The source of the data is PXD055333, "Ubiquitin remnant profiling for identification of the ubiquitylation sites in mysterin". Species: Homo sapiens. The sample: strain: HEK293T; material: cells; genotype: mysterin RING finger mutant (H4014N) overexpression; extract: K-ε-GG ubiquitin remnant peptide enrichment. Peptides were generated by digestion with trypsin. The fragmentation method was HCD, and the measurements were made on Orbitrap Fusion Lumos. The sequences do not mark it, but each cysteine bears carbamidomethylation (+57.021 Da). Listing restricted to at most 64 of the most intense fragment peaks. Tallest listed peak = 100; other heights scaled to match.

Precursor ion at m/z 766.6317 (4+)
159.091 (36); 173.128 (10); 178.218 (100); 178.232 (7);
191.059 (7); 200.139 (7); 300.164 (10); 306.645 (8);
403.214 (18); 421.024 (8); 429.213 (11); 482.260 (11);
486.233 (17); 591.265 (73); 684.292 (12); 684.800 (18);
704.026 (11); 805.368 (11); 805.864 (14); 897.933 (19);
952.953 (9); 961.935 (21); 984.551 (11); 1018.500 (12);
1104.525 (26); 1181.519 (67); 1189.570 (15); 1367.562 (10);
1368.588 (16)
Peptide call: ADIWSLGITAIELAK[GG]GEPPNSDMHPMR
Posterior probability: 0.90
Runners-up: none found
Formula: C133H211N37O42S2
Theoretical neutral mass: 3062.4954 Da
Matched intensity: 62%
Bond coverage: 9 of 26
Source protein: Serine/threonine-protein kinase 26 (STK26, Q9P289)
Residues: 200-226
Protein's organism: Homo sapiens
Observed mass: 3062.498 Da
Ions assigned: y(10)++ at 591.265, y(10) at 1181.519, immonium W at 159.091, y(19)++ at 1104.525, y(16)++ at 961.935, y(3) at 403.214, y(12)++ isotope at 684.800, b(4) at 486.233, y(21)++ at 1189.570, y(13)++ isotope at 805.864, y(17)++ at 1018.500, y(12)++ at 684.292, y(13)++ at 805.368, internal-K[GG]G at 300.164, y(12) at 1367.562, y(16)-H2O++ at 952.953